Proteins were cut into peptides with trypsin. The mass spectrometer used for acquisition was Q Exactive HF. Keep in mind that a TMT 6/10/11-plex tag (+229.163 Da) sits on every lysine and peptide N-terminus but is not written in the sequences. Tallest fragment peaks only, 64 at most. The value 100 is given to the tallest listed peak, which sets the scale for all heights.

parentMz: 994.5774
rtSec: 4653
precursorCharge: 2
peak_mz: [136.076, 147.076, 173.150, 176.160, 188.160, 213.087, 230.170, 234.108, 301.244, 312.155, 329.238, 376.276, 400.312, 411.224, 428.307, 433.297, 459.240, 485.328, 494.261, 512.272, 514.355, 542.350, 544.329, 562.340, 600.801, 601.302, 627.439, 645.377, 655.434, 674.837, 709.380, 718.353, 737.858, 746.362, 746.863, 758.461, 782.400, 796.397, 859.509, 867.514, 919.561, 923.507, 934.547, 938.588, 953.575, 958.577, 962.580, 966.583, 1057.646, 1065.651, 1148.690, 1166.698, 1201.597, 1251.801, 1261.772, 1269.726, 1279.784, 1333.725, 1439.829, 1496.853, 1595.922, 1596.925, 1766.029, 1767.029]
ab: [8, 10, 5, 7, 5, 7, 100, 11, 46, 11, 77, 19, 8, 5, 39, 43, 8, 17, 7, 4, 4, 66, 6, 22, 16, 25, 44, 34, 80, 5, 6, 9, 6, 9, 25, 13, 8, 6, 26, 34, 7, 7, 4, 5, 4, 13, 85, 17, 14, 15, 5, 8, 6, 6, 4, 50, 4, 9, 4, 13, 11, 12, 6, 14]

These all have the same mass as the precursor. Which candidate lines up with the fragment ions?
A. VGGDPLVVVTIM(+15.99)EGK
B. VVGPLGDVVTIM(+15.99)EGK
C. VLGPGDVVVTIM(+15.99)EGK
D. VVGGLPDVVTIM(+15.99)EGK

Answer: D

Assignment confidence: 99%
Fragment annotation: y1 at 376.276 | y2 at 433.297 | y3 at 562.340 | y4 at 709.380 | y6 at 923.507 | y10 at 1333.725 | b1 at 329.238 | b2 at 428.307 | b3 at 485.328 | b4 at 542.350 | b5 at 655.434 | b7 at 867.514 | b8 at 966.583 | b9 at 1065.651 | b10 at 1166.698 | b11 at 1279.784 | y3-18 at 544.329 | y4-64 at 645.377 | y5-64 at 758.461 | y6-64 at 859.509 | y7-64 at 958.577 | y8-64 at 1057.646 | y10-64 at 1269.726 | y12-64 at 1439.829 | y13-64 at 1496.853 | y14-64 at 1595.922 | b10-18 at 1148.690 | b11-18 at 1261.772 | a1 at 301.244 | a2 at 400.312 | a4 at 514.355 | a5 at 627.439 | a8 at 938.588 | prec-64^2 at 962.580 | internal PD at 213.087 | internal PDV at 312.155 | internal PDVV at 411.224 | internal PDVVT at 512.272 | intact tag at 230.170 | y14-64 13C at 1596.925